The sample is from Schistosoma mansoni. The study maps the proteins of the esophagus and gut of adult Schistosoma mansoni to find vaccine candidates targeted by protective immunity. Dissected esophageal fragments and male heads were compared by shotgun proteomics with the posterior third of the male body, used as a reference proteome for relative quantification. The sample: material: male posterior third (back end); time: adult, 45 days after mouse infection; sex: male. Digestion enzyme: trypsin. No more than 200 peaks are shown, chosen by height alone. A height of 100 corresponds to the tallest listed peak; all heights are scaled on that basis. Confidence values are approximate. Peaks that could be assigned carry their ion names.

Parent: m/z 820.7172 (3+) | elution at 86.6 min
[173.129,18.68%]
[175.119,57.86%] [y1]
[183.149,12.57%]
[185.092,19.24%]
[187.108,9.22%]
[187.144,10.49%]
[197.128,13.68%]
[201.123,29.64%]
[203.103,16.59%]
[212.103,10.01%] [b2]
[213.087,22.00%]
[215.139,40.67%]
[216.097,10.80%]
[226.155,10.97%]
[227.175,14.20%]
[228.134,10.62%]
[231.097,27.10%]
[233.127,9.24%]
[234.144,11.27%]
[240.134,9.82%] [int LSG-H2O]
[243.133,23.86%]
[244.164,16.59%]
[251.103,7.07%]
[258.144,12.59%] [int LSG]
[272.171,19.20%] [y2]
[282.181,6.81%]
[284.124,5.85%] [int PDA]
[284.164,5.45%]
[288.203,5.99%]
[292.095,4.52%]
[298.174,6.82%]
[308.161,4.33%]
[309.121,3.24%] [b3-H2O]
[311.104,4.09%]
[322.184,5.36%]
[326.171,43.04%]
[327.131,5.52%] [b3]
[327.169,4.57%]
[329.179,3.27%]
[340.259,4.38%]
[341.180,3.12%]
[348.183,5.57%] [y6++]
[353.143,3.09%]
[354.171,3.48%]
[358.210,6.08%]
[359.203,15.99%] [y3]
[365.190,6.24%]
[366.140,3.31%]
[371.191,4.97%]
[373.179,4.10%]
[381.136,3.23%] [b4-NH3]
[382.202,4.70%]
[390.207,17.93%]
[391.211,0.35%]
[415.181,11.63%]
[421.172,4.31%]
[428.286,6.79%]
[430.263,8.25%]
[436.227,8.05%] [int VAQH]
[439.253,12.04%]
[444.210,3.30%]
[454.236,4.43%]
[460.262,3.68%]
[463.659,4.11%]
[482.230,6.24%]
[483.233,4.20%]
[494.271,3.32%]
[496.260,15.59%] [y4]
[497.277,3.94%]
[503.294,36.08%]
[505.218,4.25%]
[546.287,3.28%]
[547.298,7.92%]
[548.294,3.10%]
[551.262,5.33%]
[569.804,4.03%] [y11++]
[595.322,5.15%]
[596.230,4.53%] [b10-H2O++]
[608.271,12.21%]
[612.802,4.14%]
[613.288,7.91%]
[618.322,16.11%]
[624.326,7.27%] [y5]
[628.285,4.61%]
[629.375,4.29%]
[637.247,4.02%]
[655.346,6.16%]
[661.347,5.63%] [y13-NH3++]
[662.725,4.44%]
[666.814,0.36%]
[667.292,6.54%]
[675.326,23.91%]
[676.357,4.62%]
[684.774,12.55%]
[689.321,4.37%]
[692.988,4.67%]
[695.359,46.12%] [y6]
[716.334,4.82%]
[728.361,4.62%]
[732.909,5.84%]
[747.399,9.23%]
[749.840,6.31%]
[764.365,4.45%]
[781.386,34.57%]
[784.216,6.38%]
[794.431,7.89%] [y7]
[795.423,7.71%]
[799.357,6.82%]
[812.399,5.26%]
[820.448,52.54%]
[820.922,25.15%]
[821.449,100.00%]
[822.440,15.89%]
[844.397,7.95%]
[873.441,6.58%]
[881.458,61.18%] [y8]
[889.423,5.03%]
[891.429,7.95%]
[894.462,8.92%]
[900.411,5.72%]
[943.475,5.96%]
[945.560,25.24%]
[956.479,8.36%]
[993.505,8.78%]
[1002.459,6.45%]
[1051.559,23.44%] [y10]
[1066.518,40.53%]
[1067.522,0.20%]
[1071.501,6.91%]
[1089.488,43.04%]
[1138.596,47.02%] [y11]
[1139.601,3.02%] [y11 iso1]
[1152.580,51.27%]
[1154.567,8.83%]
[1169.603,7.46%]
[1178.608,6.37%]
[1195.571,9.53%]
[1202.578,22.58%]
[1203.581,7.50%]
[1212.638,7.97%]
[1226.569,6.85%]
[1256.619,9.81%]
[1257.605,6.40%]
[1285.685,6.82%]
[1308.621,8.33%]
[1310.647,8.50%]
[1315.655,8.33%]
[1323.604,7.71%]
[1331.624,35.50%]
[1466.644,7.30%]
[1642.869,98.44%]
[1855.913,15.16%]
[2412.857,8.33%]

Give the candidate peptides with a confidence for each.
NPDAYHTC[Carbamidomethyl]YSLSGLSVAQHSPR [99%]
Probably co-isolated: DPILLSGTHVMEGSGK, charge 2, m/z 820.92; its peaks: b2 213.087, b3 326.171, b4 439.253, y6 608.271, y8 844.397, y12 1202.578